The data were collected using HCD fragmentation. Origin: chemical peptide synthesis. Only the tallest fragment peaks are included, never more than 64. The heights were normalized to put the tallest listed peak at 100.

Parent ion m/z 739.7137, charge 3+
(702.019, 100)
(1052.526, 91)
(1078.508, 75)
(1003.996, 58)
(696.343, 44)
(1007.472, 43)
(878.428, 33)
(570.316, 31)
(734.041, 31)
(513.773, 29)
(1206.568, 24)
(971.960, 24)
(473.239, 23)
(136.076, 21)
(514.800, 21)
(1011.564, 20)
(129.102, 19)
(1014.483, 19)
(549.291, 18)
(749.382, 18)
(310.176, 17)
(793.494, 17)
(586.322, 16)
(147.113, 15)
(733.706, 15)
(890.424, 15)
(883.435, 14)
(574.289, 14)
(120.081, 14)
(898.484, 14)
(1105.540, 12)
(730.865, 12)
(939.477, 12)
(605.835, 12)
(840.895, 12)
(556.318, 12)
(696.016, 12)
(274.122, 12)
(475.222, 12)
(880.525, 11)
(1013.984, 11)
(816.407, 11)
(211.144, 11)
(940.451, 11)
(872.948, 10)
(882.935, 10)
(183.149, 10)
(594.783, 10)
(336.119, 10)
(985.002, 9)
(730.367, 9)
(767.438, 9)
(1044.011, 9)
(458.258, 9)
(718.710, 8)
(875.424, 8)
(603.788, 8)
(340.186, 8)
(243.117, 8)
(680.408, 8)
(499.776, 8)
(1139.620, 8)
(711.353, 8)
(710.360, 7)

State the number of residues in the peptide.
Its length is 18 residues.

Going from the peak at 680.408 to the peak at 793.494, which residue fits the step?
Between the peaks lies a gap of 113.086, matching leucine or isoleucine (L/I), for which the residue mass is 113.084.

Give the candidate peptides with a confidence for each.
{"LPEIRAISMQAEEYLYYK": 0.99}

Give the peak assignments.
129.102: y1-H2O+, 136.076: Imm-Y, 147.113: y1+, 183.149: a2+, 211.144: b2+, 310.176: y2+, 340.186: b3+, 473.239: y3+, 570.316: b10++, 586.322: y4+, 594.783: y9-H2O++, 603.788: y9++, 605.835: b11++, 680.408: b6+, 702.019: y17+++, 733.706: parent-H2O+++, 734.041: parent-NH3+++, 749.382: y5+, 793.494: b7+, 816.407: b14++, 872.948: b15++, 878.428: y6+, 880.525: b8+, 882.935: y14++, 883.435: y14++ 13C, 939.477: y15++, 1003.996: y16++, 1007.472: y7+, 1011.564: b9+, 1044.011: y17-NH3++, 1052.526: y17++, 1078.508: y8+, 1139.620: b10+, 1206.568: y9+